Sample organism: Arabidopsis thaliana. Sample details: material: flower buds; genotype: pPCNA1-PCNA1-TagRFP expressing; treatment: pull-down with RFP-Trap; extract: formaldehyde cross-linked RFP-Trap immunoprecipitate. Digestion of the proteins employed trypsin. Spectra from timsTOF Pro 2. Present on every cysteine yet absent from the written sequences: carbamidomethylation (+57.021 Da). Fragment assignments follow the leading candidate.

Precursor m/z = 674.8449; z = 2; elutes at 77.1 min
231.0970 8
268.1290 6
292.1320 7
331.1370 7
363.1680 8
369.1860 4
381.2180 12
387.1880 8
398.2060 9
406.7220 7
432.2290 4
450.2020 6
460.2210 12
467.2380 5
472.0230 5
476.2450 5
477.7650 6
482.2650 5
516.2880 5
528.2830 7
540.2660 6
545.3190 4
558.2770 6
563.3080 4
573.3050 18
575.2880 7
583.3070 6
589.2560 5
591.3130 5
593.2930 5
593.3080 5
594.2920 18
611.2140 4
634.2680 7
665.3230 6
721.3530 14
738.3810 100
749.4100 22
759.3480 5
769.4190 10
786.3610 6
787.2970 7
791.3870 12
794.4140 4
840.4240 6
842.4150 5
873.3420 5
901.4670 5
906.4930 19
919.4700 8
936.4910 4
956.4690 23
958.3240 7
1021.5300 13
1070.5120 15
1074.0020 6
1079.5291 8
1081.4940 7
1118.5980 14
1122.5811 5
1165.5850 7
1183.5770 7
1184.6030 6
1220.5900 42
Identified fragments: b2+ = 231.0970, int TFN = 363.1680, int PTFN = 460.2210, int PTFNL = 573.3050, b6-H2O+ = 593.2930, y6-NH3+ = 721.3530, y6+ = 738.3810, b8-H2O+ = 791.3870, b9+ = 956.4690, y9+ = 1021.5300, b10+ = 1070.5120, b11-H2O+ = 1165.5850
Proposed peptide: ETPSPVPTFNLF
Assignment confidence: high, 99%
Modifications: none
Theoretical neutral mass: 1347.6711 Da
Intensity explained: 37%
Bond coverage: 5 of 11
Precursor neutral mass: 1347.675 Da